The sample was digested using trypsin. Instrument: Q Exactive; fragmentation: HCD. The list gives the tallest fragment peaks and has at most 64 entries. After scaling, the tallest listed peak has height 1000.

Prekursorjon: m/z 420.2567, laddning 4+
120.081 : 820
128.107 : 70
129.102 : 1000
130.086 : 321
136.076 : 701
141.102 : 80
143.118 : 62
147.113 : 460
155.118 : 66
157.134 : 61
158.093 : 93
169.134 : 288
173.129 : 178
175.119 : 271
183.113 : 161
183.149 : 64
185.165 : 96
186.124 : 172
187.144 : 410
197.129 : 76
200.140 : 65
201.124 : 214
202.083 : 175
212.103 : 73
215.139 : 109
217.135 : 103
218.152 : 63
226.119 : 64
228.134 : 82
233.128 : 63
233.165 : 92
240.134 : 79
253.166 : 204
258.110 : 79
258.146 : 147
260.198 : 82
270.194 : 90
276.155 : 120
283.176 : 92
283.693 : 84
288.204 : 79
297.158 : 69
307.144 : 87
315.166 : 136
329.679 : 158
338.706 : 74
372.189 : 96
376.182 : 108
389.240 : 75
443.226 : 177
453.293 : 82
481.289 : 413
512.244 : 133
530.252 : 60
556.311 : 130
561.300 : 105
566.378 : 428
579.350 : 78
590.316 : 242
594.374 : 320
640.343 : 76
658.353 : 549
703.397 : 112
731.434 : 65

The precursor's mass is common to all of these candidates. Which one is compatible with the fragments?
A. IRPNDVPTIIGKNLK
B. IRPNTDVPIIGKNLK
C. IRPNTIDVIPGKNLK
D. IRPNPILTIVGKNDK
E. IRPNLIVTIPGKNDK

Answer: E
For the b and y ions, the match counts are 4 for A, 4 for B, 4 for C, 5 for D and 8 for E.

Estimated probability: 99%
Labelled peaks: y_1+ 147.11; y_3+ 376.18; y_5+ 561.30; y_6+ 658.35; y_6++ 329.68; b_2+ 270.19; b_4+ 481.29; b_5+ 594.37; y_1-H2O+ 129.10; y_1-NH3+ 130.09; y_6-H2O+ 640.34; b_2-NH3+ 253.17; b_3-H2O++ 175.12; a_4+ 453.29; a_5+ 566.38; int PGK 283.18; int PGKND 512.24